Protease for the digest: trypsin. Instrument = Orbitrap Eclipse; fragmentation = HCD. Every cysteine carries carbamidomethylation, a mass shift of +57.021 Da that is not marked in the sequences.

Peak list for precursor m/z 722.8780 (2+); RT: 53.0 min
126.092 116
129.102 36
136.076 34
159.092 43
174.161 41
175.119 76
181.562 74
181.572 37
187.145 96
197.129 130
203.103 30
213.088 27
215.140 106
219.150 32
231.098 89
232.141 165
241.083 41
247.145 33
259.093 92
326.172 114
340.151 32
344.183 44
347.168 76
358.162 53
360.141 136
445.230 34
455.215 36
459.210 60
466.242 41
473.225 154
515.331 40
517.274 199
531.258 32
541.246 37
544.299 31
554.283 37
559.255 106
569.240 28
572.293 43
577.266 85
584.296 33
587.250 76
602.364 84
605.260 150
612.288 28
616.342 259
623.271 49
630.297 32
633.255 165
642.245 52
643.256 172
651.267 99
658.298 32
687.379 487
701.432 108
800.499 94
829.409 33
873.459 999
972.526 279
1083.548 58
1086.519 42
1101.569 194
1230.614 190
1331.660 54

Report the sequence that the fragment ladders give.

Neutral precursor mass: 1443.741 Da, from m/z 722.8780 at charge 2+.

The y ions, taken from the C-terminus, build up from water plus a proton (19.018):
y1 175.119: +156.101 = R
y2 232.141: +57.022 = G
y3 347.168: +115.027 = D
y(n) 517.274: +170.106 = a gap consistent with A + V, or G + L/I
y(n) 616.342: +99.068 = V
y(n) 687.379: +71.037 = A
y(n) 873.459: +186.080 = W
y(n) 972.526: +99.067 = V
y(n) 1101.569: +129.043 = E
y(n) 1230.614: +129.045 = E
y(n) 1331.660: +101.046 = T
Remaining mass between the last y ion and MH+: 113.09 = L/I

b-ion series, N-terminus onward, starting at 1.007 (a proton):
b2 215.140: +214.133 = a gap consistent with L/I + T
b3 344.183: +129.043 = E
b4 473.225: +129.042 = E
b5 572.293: +99.068 = V
b7 829.409: +257.116 = a gap consistent with A + W, or E + Q

So far the sequence reads LTEEVWAV[170.106]DGR, with masses in place of the unread parts. Each L may be isoleucine.

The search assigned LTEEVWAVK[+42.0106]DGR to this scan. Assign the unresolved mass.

- K[+42.0106]: calculated 170.106, observed 170.106
Calculated mass 1443.736 Da; observed 1443.741 Da.

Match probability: 0.99
Peak assignments: 873.459 y(7), 687.379 y(6), 972.526 y(8), 616.342 y(5), 517.274 y(4), 1101.569 y(9), 1230.614 y(10), 232.141 y(2), 473.225 b(4), 360.141 int(TEE), 197.129 b(2)-H2O, 126.092 immonium K(ac)-NH3, 326.172 b(3)-H2O, 215.140 b(2), 187.145 a(2), 259.093 int(EE), 231.098 int(TE), 347.168 y(3), 175.119 y(1), 459.210 int(TEEV), 1331.660 y(11), 358.162 int(EEV), 344.183 b(3), 159.092 immonium W, 572.293 b(5), 241.083 int(EE-H2O), 554.283 b(5)-H2O, 455.215 b(4)-H2O, 445.230 a(4), 829.409 b(7), 340.151 int(EEV-H2O), 544.299 a(5), 203.103 int(TE-CO), 213.088 int(TE-H2O)